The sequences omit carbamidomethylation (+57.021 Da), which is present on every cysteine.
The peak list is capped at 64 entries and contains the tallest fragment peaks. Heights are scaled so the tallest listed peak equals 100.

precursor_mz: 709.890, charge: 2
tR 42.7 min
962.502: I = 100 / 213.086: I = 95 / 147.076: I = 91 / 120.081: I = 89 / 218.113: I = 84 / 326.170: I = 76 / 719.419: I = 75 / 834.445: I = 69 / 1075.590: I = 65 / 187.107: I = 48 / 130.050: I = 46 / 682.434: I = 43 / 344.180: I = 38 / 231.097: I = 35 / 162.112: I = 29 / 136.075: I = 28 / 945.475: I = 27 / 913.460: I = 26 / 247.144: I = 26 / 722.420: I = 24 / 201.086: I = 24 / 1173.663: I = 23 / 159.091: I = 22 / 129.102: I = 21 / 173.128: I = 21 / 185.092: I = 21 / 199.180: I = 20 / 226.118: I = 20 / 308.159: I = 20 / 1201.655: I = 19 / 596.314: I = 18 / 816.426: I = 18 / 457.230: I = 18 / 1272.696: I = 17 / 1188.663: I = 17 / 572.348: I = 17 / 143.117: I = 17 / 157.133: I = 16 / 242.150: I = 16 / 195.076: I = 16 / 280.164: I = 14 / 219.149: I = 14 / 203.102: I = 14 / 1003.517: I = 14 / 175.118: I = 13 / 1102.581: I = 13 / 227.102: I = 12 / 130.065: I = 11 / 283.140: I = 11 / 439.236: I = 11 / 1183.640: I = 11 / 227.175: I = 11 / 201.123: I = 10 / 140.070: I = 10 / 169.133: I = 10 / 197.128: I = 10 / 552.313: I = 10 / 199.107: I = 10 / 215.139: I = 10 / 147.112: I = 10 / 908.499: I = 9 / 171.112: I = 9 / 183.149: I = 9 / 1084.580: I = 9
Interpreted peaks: {"y1": 147.076, "y2": 218.113, "y5": 572.348, "y6": 719.419, "y7": 834.445, "y8": 962.502, "y9": 1075.590, "y10": 1188.663, "b2": 231.097, "b3": 344.180, "b8": 1003.517, "b9": 1102.581, "b10": 1201.655, "b11": 1272.696, "y1-NH3": 130.050, "y2-NH3": 201.086, "y7-H2O": 816.426, "y8-NH3": 945.475, "b2-H2O": 213.086, "b3-H2O": 326.170, "b9-H2O": 1084.580, "b10-H2O": 1183.640, "a2": 203.102, "a10": 1173.663, "internal-VA-CO": 143.117, "internal-VA": 171.112, "internal-TL-H2O": 197.128, "internal-LL-CO": 199.180, "internal-TL": 215.139, "internal-LL": 227.175, "internal-LQ": 242.150, "F immonium": 120.081}
First choice: ETLLQDFRVVAQ
Conf.: 90%
Modifications: none
Molecular formula: C63H103N17O20
Theoretical neutral mass: 1417.7565 Da
Protein's organism: Homo sapiens
Measured neutral mass: 1417.765 Da

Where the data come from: The sample was prepared from Homo sapiens. Conditions of this sample: material: urine; clinical group: healthy; extract: protein fraction (ultrafiltration retentate, digested); fraction: fraction 3-5; method: LC-MS/MS, Q Exactive. Tandem mass spectra were obtained by HCD.